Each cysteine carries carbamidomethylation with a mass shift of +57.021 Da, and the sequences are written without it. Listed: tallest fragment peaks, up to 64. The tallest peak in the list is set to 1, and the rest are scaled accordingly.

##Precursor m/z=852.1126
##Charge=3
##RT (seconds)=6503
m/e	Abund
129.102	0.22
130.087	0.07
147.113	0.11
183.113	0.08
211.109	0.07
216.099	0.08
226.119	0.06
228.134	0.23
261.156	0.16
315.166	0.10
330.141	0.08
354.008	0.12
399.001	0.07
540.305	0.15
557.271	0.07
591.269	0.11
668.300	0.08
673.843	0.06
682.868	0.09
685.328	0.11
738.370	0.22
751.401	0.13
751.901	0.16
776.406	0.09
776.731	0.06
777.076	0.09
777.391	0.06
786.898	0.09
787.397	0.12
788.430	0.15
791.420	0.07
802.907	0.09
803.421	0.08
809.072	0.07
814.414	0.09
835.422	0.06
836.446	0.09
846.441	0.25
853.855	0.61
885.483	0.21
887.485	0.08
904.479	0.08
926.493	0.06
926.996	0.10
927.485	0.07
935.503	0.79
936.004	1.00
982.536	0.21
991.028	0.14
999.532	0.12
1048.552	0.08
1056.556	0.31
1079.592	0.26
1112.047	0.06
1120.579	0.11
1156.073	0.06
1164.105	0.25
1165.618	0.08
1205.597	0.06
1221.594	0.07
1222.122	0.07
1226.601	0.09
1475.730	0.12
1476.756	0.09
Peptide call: INSQNQPTGIHREPPPPPFSVNK
Conf.: confident
Other candidates: none found
Chemical formula: C113H176N34O34 | Source protein: Inositol polyphosphate 5-phosphatase OCRL (OCRL, Q01968)
Matched peaks: 936.00 = y17++ isotope | 935.50 = y17++ | 1056.56 = y19++ | 1079.59 = y10 | 846.44 = prec-NH3+++ | 1164.11 = y21++ | 228.13 = b2 | 129.10 = y1-H2O | 738.37 = b13++ | 885.48 = y8 | 982.54 = y9 | 261.16 = y2 | 751.90 = y13++ isotope | 788.43 = y7 | 540.31 = y10++ | 991.03 = y18-NH3++ | 751.40 = y13++ | 1475.73 = b13 | 787.40 = b14++ isotope | 999.53 = y18++ | 147.11 = y1 | 1120.58 = y20++ | 685.33 = b6 | 927.00 = y17-NH3++ | 315.17 = b3 | 786.90 = b14++ | 814.41 = y22+++ | 836.45 = y15++ | 776.41 = y21+++ | 682.87 = y12++ | 668.30 = b6-NH3 | 216.10 = int(SQ) | 330.14 = int(NSQ) | 557.27 = b5 | 211.11 = b2-NH3 | 130.09 = y1-NH3 | 226.12 = int(QP) | 673.84 = b12++ | 926.49 = y17-H2O++ | 835.42 = b15++

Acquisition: Species of origin: Homo sapiens. Experimental condition: strain: HCC1937; material: cells; extract: HLA class I bound peptides (immunoprecipitation); method: Q Exactive. Fragmentation type: HCD.